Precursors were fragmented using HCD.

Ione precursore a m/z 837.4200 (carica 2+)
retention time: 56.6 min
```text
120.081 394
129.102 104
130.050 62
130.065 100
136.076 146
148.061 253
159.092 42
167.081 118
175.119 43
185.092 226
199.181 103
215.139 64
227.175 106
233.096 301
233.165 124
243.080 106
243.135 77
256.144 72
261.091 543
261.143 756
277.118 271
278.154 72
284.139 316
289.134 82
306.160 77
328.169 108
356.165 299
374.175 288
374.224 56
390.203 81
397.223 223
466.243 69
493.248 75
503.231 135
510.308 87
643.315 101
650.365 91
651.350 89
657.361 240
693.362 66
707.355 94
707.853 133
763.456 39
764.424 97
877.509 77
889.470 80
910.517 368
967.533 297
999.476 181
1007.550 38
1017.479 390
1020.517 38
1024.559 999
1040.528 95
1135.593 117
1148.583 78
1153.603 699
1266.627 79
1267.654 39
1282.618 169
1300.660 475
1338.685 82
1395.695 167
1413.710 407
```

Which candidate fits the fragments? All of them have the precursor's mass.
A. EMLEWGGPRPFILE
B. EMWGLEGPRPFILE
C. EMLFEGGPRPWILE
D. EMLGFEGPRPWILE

C, namely EMLFEGGPRPWILE. Count the b and y ions that match: 8 for A, 6 for B, 14 for C and 12 for D.

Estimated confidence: almost certain, 99%
Marked peaks:
ion	m/z
y1	148.061
y2	261.143
y3	374.224
y5	657.361
y7	910.517
y8	967.533
y9	1024.559
y10	1153.603
y11	1300.660
b2	261.091
b3	374.175
b9	1017.479
b12	1413.710
b12²⁺	707.355
y1-H2O	130.050
y2-H2O	243.135
y10-H2O	1135.593
b2-H2O	243.080
b3-H2O	356.165
b4-H2O	503.231
b9-H2O	999.476
b11-H2O	1282.618
b12-H2O	1395.695
a2	233.096
int. IL-CO	199.181
int. IL	227.175
int. PW-CO	256.144
int. FE	277.118
int. PW	284.139
int. LFE	390.203
int. PWI	397.223
int. PWIL	510.308
F immonium	120.081
W immonium	159.092
b12²⁺ 13C	707.853